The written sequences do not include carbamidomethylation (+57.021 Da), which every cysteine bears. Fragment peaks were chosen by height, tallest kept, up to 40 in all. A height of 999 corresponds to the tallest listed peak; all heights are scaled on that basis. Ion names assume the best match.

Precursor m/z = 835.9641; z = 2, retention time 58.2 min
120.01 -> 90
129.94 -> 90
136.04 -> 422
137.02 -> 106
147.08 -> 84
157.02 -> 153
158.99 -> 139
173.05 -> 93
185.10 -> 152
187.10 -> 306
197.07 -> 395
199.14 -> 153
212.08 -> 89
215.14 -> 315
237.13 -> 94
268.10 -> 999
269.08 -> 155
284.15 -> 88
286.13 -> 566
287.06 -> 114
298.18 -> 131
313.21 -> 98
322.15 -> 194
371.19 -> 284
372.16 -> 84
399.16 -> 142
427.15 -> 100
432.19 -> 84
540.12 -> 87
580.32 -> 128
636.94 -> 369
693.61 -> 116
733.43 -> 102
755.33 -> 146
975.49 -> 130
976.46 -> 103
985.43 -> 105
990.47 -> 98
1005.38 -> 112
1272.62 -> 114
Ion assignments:
147.08: y(1) +K
733.43: y(6)
975.49: y(8) +EL
1272.62: y(11) +PTV
636.94: y(11)++
693.61: y(12)++ +L
215.14: b(2) +IT
286.13: b(3) +A
399.16: b(4) +L
197.07: b(2)-H2O
268.10: b(3)-H2O
580.32: b(6)-NH3
187.10: a(2)
371.19: a(4)
976.46: y(8) M+1
Top hit: ITALPTVELLQSEEK
Estimated confidence: good, 90%
Calculated mass: 1669.9138 Da; Precursor mass error: -0.1 ppm; Backbone bonds with an ion: 6 of 14; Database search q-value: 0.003; Organism: Saccharomyces cerevisiae; Measured neutral mass: 1669.914 Da

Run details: Origin (species): Saccharomyces cerevisiae. Sample details: material: chromatin fraction. Peptides were produced with trypsin as the protease. The mass spectrometer used was Orbitrap Fusion, with HCD as the fragmentation method. Fragment m/z values are accurate only to about 0.5.